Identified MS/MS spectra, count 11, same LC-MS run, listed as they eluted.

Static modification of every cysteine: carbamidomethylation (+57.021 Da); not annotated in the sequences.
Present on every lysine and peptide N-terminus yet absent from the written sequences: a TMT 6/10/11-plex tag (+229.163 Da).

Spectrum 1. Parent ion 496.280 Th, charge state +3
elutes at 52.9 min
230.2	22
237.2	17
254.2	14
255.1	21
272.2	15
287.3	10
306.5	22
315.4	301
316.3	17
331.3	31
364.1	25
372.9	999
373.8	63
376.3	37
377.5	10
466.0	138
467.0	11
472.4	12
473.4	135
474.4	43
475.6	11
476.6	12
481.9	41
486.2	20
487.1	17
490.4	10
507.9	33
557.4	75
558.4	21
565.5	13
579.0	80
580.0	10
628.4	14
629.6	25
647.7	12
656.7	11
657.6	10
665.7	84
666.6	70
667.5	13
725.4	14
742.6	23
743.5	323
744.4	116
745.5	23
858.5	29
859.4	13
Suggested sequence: TPEADDRPK (99%)
Cleavages seen: 7 of 8
Labelled peaks:
376.3,y(1) +K
473.4,y(2) +P
629.6,y(3) +R
372.9,y(4) 2+ +D
466.0,y(6) 2+ +AD
579.0,y(8) 2+ +PE
331.3,b(1) +T
557.4,b(3) +PE
628.4,b(4) +A
743.5,b(5) +D
858.5,b(6) +D
507.9,b(7) 2+ +R
377.5,y(1) isotope
474.4,y(2) isotope
558.4,b(3) isotope
859.4,b(6) isotope

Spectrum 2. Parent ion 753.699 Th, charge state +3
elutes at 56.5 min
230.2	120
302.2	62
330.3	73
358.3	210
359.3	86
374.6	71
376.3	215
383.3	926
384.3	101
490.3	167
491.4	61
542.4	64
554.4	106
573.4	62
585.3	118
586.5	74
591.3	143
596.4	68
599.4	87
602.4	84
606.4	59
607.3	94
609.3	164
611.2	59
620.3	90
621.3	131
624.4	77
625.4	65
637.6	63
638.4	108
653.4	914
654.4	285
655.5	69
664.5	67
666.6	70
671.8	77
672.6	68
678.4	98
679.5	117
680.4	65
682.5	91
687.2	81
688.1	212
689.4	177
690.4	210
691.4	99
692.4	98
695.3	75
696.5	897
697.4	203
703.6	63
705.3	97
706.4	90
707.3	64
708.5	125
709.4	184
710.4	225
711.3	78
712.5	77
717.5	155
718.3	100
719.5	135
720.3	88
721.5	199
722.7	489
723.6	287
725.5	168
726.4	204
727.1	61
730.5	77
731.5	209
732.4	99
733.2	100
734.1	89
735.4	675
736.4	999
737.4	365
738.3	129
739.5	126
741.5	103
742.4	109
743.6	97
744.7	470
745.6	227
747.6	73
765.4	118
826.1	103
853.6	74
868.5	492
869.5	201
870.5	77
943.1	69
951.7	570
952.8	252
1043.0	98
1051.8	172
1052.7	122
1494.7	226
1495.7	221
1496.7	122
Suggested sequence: QPVAAGDYSSSSDYPSSRR (90%)
Cleavages seen: 7 of 18
Labelled peaks:
602.4,y(5)
765.4,y(6) +Y
383.3,y(6) 2+
853.6,y(16) 2+
951.7,y(18) 2+ +PV
358.3,b(1) +Q
554.4,b(3) +PV
868.5,b(7)
690.4,b(12) 2+
1494.7,b(13) +D
1043.0,b(18) 2+
585.3,y(5)-NH3
678.4,b(5)-H2O
735.4,b(6)-H2O
736.4,b(6)-NH3
330.3,a(1)
725.5,a(6)
696.5,b(5) or y(12) 2+
737.4,b(6)-NH3 isotope
869.5,b(7) isotope
1495.7,b(13) isotope

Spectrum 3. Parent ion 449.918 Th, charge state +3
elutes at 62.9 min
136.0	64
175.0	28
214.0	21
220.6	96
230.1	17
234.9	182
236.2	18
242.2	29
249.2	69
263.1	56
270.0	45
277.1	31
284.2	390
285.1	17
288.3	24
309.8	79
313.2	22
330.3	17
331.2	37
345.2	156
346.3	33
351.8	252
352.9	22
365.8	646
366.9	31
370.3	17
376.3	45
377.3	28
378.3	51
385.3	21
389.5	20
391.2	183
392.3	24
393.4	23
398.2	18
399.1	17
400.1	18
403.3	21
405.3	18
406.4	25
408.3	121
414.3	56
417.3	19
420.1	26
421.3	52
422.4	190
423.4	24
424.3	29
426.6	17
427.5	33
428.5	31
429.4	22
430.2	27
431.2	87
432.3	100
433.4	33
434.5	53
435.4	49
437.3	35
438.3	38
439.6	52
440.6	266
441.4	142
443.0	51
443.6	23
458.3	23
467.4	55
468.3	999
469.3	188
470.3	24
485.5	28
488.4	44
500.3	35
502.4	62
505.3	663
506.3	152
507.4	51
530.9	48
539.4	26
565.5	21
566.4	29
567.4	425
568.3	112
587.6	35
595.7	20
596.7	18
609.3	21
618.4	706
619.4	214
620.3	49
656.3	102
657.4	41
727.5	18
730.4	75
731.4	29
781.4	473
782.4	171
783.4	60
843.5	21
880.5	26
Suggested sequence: THVYICGLR (99%)
Cleavages seen: 7 of 8
Protein match: Ferredoxin--NADP reductase (Synpcc7942_0978, Q31PL1)
Labelled peaks:
288.3,y(2) +LR
345.2,y(3) +G
505.3,y(4) +C
618.4,y(5) +I
781.4,y(6) +Y
391.2,y(6) 2+
880.5,y(7) +V
440.6,y(7) 2+
331.2,b(1) +T
468.3,b(2) +H
234.9,b(2) 2+
567.4,b(3) +V
284.2,b(3) 2+
730.4,b(4) +Y
365.8,b(4) 2+
843.5,b(5) +I
422.4,b(5) 2+
539.4,a(3)
469.3,b(2) isotope
506.3,y(4) isotope
568.3,b(3) isotope
619.4,y(5) isotope
731.4,b(4) isotope
782.4,y(6) isotope

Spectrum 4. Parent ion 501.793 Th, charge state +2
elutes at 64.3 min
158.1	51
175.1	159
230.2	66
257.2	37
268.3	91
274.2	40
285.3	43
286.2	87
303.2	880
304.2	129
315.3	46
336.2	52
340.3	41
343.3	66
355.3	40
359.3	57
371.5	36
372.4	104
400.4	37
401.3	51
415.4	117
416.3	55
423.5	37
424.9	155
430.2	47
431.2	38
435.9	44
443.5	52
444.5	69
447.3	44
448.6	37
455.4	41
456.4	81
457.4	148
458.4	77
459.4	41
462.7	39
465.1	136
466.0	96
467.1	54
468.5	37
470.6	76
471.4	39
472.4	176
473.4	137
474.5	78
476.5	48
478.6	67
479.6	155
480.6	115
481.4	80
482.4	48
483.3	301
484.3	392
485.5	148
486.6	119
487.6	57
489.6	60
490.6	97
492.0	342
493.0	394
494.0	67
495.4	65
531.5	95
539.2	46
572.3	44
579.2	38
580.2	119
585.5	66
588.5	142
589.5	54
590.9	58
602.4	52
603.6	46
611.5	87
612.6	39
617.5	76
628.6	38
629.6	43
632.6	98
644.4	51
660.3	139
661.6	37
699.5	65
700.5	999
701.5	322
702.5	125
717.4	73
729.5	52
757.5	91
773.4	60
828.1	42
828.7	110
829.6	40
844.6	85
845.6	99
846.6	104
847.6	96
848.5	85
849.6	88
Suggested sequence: IELDGAR (99%)
Cleavages seen: 6 of 6
Labelled peaks:
175.1,y(1) +R
303.2,y(3) +GA
531.5,y(5) +LD
660.3,y(6) +E
343.3,b(1) +I
472.4,b(2) +E
585.5,b(3) +L
700.5,b(4) +D
757.5,b(5) +G
158.1,y(1)-NH3
285.3,y(3)-H2O
286.2,y(3)-NH3
315.3,a(1)
493.0,parent-H2O 2+
701.5,b(4) isotope

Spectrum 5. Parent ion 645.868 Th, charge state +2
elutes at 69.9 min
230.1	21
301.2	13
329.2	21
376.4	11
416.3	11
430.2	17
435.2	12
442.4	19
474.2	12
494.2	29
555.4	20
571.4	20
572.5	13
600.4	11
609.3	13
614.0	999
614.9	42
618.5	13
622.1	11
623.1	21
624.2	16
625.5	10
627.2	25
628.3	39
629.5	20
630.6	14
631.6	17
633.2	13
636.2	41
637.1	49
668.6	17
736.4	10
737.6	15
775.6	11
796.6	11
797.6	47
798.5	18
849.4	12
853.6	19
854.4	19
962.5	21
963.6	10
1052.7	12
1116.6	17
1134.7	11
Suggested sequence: VILIEGM(ox)DR (90%)
Cleavages seen: 3 of 8
Labelled peaks:
494.2,y(4)
623.1,y(5) +E
962.5,y(8) +ILI
329.2,b(1) +V
797.6,b(5)
637.1,parent-H2O 2+
798.5,b(5) isotope
963.6,y(8) isotope

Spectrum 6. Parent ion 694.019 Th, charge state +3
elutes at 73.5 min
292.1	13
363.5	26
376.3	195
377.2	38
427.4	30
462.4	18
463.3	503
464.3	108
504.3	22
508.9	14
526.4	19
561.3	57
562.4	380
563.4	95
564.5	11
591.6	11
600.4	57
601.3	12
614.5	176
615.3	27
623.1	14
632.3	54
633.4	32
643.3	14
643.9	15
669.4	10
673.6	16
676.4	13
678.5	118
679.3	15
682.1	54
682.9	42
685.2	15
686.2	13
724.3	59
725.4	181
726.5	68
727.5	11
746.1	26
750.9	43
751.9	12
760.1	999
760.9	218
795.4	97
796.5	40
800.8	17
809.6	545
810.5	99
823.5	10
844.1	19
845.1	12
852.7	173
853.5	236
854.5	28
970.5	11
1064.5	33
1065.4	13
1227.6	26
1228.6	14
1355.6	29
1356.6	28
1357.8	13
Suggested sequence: SEWYGPDYQYVSK (99%)
Cleavages seen: 8 of 12
Protein match: NAD(P)H-quinone oxidoreductase subunit H (ndhH, Q31ME6)
Labelled peaks:
376.3,y(1) +K
463.3,y(2) +S
562.4,y(3) +V
725.4,y(4) +Y
363.5,y(4) 2+
853.5,y(5) +Q
427.4,y(5) 2+
632.3,b(3) +SEW
795.4,b(4) +Y
1064.5,b(7) +GPD
1227.6,b(8) +Y
614.5,b(8) 2+
1355.6,b(9) +Q
678.5,b(9) 2+
760.1,b(10) 2+ +Y
809.6,b(11) 2+ +V
852.7,b(12) 2+ +S
750.9,b(10)-H2O 2+
377.2,y(1) isotope
464.3,y(2) isotope
563.4,y(3) isotope
726.5,y(4) isotope
796.5,b(4) isotope
854.5,y(5) isotope
1065.4,b(7) isotope
1356.6,b(9) isotope

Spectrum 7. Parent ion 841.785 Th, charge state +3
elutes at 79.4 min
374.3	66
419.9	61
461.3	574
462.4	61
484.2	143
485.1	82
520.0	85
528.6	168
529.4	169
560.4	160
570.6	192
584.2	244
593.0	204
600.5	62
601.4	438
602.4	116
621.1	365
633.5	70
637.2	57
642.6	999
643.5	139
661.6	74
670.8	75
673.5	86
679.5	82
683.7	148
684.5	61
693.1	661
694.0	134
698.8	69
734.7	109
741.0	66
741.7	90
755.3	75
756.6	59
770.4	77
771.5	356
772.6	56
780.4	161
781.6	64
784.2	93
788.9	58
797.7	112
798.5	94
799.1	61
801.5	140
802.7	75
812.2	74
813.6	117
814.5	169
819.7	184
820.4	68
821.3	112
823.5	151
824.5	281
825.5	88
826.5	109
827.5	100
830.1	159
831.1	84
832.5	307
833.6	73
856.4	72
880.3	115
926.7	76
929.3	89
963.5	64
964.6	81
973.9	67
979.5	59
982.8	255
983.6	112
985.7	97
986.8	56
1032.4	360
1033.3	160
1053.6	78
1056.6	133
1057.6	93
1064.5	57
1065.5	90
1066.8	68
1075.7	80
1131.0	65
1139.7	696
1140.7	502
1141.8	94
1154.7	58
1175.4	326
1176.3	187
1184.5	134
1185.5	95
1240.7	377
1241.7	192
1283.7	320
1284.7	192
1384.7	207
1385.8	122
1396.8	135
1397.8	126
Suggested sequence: EQNPGTEAQVTPLQQLVSQAR (99%)
Cleavages seen: 14 of 20
Labelled peaks:
374.3,y(3) +QAR
461.3,y(4) +S
560.4,y(5) +V
673.5,y(6) +L
801.5,y(7) +Q
570.6,y(10) 2+ +PLQ
1240.7,y(11) +T
621.1,y(11) 2+
734.7,y(13) 2+ +QV
601.4,b(3) +EQN
755.3,b(5) +PG
856.4,b(6) +T
985.7,b(7) +E
1056.6,b(8) +A
1283.7,b(10) +QV
642.6,b(10) 2+
1384.7,b(11) +T
693.1,b(11) 2+
741.7,b(12) 2+ +P
982.8,b(16) 2+
1032.4,b(17) 2+ +V
1075.7,b(18) 2+ +S
1175.4,b(20) 2+ +QA
633.5,b(10)-H2O 2+
1139.7,y(10) or b(19) 2+
462.4,y(4) isotope
602.4,b(3) isotope
802.7,y(7) isotope
986.8,b(7) isotope
1057.6,b(8) isotope
1241.7,y(11) isotope
1284.7,b(10) isotope
1385.8,b(11) isotope

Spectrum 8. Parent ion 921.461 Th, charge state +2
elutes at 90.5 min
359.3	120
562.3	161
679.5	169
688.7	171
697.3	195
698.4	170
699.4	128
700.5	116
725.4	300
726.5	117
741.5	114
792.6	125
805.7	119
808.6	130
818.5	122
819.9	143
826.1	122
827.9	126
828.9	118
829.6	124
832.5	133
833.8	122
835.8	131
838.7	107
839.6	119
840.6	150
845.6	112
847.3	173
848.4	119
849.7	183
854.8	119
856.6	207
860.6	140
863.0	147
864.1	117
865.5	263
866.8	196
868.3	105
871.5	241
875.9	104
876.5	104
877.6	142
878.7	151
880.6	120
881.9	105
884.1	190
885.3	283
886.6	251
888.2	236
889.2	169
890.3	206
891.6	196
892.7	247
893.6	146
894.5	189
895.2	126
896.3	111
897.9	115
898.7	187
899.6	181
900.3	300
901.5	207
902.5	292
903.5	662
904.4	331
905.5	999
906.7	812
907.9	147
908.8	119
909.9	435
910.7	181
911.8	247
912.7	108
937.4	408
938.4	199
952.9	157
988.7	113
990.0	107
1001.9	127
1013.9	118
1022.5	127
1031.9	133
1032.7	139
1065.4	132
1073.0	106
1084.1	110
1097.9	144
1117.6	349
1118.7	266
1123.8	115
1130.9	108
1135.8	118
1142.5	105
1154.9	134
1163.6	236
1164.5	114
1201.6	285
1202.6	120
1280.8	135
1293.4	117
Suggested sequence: DGCYPDLLPYLMR (90%)
Cleavages seen: 5 of 12
Protein match: adenosine deaminase (Synpcc7942_2410, Q31KH9)
Labelled peaks:
679.5,y(5)
792.6,y(6) +L
905.5,y(7) +L
1117.6,y(9) +PD
1280.8,y(10) +Y
562.3,b(3) +DGC
725.4,b(4) +Y
937.4,b(6) +PD
1163.6,b(8) +LL
726.5,b(4) isotope
938.4,b(6) isotope
1118.7,y(9) isotope
1164.5,b(8) isotope

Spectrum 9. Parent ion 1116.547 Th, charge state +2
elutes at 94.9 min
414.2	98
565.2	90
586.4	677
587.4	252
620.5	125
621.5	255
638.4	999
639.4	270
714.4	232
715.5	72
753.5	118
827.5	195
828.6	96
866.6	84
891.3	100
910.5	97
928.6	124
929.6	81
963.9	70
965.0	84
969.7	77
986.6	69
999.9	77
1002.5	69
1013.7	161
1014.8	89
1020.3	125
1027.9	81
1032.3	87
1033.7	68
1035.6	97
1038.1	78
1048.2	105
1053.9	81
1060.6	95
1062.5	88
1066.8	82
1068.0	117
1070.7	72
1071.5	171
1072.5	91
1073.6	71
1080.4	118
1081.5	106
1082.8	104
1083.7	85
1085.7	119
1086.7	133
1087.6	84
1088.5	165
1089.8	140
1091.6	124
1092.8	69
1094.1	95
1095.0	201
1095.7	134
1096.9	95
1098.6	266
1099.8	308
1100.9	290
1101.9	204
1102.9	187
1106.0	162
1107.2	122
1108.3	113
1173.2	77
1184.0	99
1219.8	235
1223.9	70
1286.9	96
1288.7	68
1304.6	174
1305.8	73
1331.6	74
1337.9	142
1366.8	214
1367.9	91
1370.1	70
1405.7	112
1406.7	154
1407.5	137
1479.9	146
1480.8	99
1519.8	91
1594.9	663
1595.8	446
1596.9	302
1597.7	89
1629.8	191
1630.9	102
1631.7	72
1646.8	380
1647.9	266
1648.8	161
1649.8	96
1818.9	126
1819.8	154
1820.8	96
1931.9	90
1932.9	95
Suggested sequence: AIGDQLTCMFIDQGFMR (99%)
Cleavages seen: 11 of 16
Labelled peaks:
638.4,y(5)
753.5,y(6) +D
866.6,y(7) +I
1013.7,y(8) +F
1304.6,y(10) +CM
1405.7,y(11) +T
1646.8,y(13) +QL
1818.9,y(15) +GD
1931.9,y(16) +I
414.2,b(2) +AI
586.4,b(4) +GD
714.4,b(5) +Q
827.5,b(6) +L
928.6,b(7) +T
1088.5,b(8) +C
1219.8,b(9) +M
1366.8,b(10) +F
1479.9,b(11) +I
1594.9,b(12) +D
620.5,y(5)-H2O
1629.8,y(13)-NH3
1070.7,b(8)-H2O
1071.5,b(8)-NH3
1060.6,a(8)
587.4,b(4) isotope
639.4,y(5) isotope
715.5,b(5) isotope
828.6,b(6) isotope
929.6,b(7) isotope
1014.8,y(8) isotope
1072.5,b(8)-NH3 isotope
1305.8,y(10) isotope
1367.9,b(10) isotope
1480.8,b(11) isotope
1595.8,b(12) isotope
1630.9,y(13)-NH3 isotope
1647.9,y(13) isotope
1819.8,y(15) isotope
1932.9,y(16) isotope

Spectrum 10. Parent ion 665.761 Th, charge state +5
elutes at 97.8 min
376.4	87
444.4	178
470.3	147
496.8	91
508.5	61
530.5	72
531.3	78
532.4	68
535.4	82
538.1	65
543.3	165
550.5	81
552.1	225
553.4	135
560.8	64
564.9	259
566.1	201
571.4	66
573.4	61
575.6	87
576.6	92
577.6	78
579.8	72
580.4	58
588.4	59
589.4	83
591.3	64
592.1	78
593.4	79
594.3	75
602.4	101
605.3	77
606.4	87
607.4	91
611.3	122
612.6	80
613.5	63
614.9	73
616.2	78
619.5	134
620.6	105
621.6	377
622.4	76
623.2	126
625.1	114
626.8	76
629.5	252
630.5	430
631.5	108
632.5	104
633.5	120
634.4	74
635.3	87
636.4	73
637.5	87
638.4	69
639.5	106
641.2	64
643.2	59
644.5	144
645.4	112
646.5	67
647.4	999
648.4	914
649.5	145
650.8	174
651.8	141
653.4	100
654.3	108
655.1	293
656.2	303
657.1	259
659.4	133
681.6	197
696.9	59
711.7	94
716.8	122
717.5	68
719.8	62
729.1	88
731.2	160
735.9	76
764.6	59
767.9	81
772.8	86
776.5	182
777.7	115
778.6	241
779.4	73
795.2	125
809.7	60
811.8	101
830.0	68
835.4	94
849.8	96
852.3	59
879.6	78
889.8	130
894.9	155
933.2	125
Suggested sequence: TSLQYGIQQLVEIANEAGGHDNITVVAVR (99%)
Cleavages seen: 8 of 28
Labelled peaks:
444.4,y(4)
543.3,y(5) +V
644.5,y(6) +T
776.5,y(15) 2+
933.2,y(18) 2+ +EIA
531.3,b(3) +TSL
659.4,b(4) +Q
879.6,b(6) +YG

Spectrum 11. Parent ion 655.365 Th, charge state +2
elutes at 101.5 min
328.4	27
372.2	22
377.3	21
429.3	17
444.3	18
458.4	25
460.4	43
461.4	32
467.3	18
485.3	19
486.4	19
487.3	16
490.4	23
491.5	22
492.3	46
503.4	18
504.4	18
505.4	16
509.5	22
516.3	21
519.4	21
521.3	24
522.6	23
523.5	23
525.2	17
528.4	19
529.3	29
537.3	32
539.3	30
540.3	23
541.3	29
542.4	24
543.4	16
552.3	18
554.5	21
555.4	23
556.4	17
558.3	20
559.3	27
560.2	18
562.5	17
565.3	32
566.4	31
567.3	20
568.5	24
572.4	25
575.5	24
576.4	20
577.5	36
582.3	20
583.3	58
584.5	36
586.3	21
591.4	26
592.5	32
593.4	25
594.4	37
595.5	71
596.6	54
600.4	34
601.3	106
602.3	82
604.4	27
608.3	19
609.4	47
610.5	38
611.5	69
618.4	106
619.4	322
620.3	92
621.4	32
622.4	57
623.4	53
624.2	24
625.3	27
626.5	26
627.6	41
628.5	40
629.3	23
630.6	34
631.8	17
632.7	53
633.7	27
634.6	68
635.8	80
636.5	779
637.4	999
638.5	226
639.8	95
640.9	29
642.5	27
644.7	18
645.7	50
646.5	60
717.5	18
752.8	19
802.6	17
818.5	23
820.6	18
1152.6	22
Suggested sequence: FDQAENK (90%)
Cleavages seen: 4 of 6
Labelled peaks:
490.4,y(2) +NK
619.4,y(3) +E
818.5,y(5) +QA
377.3,b(1) +F
492.3,b(2) +D
601.3,y(3)-H2O

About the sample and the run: The sample was prepared from Synechococcus elongatus PCC 7942 = FACHB-805. Sample details: strain: PCC 7942; time: dawn; extract: insoluble pellet fraction. Peptides were generated by digestion with trypsin. Measured on Orbitrap Fusion Lumos (CID). Fragments were measured at unit resolution, so match them within 0.5 m/z.